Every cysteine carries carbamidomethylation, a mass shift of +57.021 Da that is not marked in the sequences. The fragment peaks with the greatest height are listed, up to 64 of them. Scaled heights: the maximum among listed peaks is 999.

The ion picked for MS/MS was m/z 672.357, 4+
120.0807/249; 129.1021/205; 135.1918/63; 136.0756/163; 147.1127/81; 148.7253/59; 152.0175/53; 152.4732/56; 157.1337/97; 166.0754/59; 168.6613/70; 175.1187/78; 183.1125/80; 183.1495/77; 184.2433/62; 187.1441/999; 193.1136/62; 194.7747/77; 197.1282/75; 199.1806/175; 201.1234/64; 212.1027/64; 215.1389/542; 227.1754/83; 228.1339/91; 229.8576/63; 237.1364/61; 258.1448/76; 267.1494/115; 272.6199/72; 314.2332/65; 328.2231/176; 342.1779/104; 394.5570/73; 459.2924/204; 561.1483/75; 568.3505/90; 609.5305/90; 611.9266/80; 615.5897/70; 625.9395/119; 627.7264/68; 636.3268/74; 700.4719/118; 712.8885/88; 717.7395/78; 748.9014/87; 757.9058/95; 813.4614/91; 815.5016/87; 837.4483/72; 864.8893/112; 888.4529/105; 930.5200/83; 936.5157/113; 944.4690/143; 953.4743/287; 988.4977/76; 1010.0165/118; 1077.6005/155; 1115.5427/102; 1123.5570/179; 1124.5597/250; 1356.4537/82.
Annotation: y1 147.11, y4 459.29, y6 700.47, y7 815.50, y8 930.52, y9 1077.60, y15^2 888.45, y19^2 1123.56, b2 215.14, b3 328.22, y1-H2O 129.10, y2-NH3 258.14, b2-H2O 197.13, a2 187.14, LI-CO internal 199.18, LI internal 227.18, LN internal 228.13, LNN internal 342.18, Imm-F 120.08
Putative peptide: TLILNNLEFDHADIFDDLKAIQK
Confidence in the match: 90%
Elemental formula: C122H192N30O38
Matched intensity: 48%
Bond coverage: 10 of 22
From protein: UDP-N-acetylmuramate--L-alanyl-gamma-D-glutamyl-meso-2,6-diaminoheptandioate ligase (mpl, P37773)
Location: 180-202
Measured neutral mass: 2685.399 Da
Order taken from the database: T1-L2, N5-E8, F9-I14, L18-K19, A20-Q22

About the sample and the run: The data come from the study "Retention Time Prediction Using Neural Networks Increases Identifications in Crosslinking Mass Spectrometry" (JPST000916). This one is from Escherichia coli. The study develops a neural network (xiRT) to predict chromatographic retention times of crosslinked peptides and uses them to rescore crosslink identifications. Data come from a DSS-crosslinked E. coli lysate separated by SEC, SCX, hSAX and reversed-phase chromatography, and from a crosslinked Fanconi anaemia monoubiquitin ligase complex separated by SCX and reversed phase. Recorded for this sample: material: Fanconi anaemia monoubiquitin ligase complex; extract: SCX fractionation; fraction: SCX 25 to 28. Digestion protease: trypsin. The experiment used Q Exactive as its mass spectrometer.